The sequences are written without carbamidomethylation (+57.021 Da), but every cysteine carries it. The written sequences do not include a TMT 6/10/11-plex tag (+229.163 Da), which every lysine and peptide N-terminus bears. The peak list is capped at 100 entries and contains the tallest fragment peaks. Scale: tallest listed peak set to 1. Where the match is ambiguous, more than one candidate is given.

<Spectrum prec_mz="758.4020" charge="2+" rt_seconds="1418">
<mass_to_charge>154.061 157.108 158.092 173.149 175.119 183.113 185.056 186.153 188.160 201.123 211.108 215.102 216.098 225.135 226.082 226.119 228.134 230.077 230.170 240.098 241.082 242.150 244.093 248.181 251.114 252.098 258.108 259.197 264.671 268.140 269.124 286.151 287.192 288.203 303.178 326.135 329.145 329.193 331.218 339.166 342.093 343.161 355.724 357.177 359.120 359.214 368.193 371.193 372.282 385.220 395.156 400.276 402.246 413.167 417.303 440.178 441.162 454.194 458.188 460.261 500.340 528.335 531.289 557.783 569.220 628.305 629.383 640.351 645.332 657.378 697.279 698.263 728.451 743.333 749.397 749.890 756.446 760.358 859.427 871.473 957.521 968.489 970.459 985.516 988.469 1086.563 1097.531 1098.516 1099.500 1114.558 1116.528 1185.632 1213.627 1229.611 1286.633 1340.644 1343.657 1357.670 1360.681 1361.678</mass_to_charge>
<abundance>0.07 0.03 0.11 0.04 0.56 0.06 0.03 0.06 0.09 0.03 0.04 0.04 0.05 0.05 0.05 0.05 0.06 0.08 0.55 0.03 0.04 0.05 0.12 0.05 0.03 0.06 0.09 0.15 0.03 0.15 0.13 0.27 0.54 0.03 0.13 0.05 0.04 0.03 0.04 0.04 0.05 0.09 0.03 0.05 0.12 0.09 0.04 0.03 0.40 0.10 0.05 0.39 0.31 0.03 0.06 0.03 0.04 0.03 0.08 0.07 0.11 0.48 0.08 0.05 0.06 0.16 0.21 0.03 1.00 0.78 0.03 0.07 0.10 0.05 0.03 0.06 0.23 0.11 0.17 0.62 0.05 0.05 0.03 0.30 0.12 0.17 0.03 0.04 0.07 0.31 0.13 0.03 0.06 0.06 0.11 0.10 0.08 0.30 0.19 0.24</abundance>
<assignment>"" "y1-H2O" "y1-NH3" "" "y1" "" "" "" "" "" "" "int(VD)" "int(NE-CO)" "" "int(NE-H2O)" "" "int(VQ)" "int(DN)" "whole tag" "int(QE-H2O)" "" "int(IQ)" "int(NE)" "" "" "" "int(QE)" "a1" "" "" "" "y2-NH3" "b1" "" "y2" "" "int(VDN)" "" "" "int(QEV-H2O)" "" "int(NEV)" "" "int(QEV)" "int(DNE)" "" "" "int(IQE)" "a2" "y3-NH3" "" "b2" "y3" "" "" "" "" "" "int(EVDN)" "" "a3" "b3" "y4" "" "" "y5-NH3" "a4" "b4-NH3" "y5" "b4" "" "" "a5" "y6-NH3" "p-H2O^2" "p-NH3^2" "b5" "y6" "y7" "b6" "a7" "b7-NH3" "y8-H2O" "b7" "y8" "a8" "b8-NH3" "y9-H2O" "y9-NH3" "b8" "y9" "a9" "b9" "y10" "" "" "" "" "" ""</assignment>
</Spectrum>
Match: GIQEVDNEVQR
Probability: 99%
Modifications: only the fixed ones
Elemental formula: C60[13C]4H107N18[15N]O23
Error: +0.2 ppm
Cleavages seen: 10 of 10
Protein match: ATP-binding cassette, subfamily A (ABC1), member 8a (Abca8a, D3ZCF8)
Organism: Rattus norvegicus
Measured neutral mass: 1514.789 Da

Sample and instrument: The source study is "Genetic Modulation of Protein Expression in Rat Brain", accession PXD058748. The specimen is from Rattus norvegicus. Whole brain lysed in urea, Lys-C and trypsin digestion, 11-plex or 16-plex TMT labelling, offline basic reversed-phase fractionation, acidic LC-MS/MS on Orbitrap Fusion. Recorded for this sample: material: whole brain. The peptides result from digestion with trypsin. Measured on Orbitrap Fusion (HCD).